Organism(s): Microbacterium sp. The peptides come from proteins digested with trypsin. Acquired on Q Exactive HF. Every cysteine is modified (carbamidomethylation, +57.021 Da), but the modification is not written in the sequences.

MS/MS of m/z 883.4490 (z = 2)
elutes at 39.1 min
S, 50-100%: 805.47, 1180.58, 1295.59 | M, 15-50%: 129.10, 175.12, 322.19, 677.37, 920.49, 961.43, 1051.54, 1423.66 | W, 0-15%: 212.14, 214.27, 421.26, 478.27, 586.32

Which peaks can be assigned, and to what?
175.12 is y1 | 212.14 is b2-18 | 322.19 is y2 | 421.26 is y3 | 586.32 is b5 | 677.37 is y6 | 805.47 is y7 | 920.49 is y8 | 961.43 is b8 | 1051.54 is y9 | 1180.58 is y10 | 1295.59 is y11 | 1423.66 is y12

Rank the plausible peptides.
KTLQDEMDKGAQVFR
How sure: 99%
Lower-ranked matches: none

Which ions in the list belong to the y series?
y1, y2, y3, y6, y7, y8, y9, y10, y11 and y12.

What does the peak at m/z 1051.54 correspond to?
The ion at m/z 1051.54 is y9, corresponding to the last 9 residues (MDKGAQVFR), charge 1+.

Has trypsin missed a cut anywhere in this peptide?
Cleavage was missed after K1 and K9, for a total of 2.